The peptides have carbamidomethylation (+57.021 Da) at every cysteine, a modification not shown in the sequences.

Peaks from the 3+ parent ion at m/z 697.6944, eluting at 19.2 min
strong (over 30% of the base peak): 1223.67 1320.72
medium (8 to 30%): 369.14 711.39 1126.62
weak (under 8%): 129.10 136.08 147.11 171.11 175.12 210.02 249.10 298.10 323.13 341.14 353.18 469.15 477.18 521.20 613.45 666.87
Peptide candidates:
1. [Gln->pyro-Glu]-QGEASTITPPPSNEKPTVVR 90%
Chemical formula: C90H147N25O32 | Calculated mass: 2090.0644 Da | Matched intensity: 85% | Protein match: Uncharacterized protein (CHLRE_17g732250v5, A8JFD6) | Organism: Chlamydomonas reinhardtii | Neutral mass: 2090.061 Da | Stretches of unproven order: Q1-E3, S5-I7, P11-V19
Identified fragments: 175.12 y1 | 298.10 b3 | 341.14 a4 | 369.14 b4 | 711.39 y13²⁺ | 1126.62 y10 | 1223.67 y11 | 1320.72 y12

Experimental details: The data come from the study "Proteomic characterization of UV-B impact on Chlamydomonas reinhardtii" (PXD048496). Taxon: Chlamydomonas reinhardtii. Experimental condition: material: cells, membrane-enriched pellet; treatment: control (UV-B blocked); time: 16 h; medium: High Salt Medium. Proteins were digested with trypsin. The instrument used was Q Exactive HF.